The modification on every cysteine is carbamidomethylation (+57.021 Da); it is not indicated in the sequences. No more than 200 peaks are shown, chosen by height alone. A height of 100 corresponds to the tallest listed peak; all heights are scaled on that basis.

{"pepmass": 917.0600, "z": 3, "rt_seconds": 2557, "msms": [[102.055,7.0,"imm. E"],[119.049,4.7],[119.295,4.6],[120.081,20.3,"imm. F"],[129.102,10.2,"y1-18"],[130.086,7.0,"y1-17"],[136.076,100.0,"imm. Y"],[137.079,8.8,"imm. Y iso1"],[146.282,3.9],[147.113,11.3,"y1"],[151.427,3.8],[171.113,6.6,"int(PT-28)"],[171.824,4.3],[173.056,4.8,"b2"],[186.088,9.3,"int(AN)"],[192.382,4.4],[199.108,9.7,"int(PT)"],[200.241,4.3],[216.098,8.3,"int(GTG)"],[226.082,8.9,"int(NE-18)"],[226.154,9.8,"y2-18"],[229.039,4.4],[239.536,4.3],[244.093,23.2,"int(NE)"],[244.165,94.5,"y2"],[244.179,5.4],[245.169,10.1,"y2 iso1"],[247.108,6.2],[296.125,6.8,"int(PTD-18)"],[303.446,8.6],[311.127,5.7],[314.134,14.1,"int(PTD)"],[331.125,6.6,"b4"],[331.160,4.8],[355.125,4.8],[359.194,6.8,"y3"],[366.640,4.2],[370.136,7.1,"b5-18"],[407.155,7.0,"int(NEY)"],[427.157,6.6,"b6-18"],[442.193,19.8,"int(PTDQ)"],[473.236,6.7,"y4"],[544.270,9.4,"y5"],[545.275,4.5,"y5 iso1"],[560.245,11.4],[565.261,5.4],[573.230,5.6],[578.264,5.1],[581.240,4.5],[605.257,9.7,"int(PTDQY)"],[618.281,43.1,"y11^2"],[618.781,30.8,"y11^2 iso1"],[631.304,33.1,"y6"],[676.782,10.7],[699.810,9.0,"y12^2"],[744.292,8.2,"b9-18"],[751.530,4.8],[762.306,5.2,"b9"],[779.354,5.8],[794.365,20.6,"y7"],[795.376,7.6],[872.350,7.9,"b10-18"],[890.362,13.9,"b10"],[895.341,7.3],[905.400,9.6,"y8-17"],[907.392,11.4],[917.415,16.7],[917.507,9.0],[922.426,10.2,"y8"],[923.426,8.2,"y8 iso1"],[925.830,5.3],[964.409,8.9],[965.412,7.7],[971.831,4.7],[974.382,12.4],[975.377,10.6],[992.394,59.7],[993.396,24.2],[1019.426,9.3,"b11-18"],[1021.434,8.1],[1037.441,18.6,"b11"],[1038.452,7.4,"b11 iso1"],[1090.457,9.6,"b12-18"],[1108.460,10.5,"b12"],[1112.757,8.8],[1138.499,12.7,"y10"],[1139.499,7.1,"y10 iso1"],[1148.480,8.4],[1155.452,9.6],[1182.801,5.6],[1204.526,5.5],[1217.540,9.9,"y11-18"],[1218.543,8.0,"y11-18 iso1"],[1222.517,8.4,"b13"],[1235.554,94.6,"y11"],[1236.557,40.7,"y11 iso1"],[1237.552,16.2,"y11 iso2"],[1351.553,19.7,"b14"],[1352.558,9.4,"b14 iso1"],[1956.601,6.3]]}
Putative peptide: GDGTGGPGYQFANEYPTDQYSANDPK
Est. probability: 0.99
Mods: none
Molecular formula: C119H165N31O45
Calculated mass: 2748.1576 Da
Mass error: +0.2 ppm
Explained intensity: 72%
Bonds covered: 18 of 25
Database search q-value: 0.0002
From protein: Probable peptidyl-prolyl cis-trans isomerase B (ppiB, P9WHW1)
Residues: 201-226
Organism: Mycobacterium tuberculosis
Precursor neutral mass: 2748.158 Da

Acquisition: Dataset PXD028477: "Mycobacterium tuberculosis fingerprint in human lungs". Organisms in this study: Homo sapiens and Mycobacterium tuberculosis H37Rv. The protease used was trypsin. Tandem mass spectra were obtained on Q Exactive HF-X.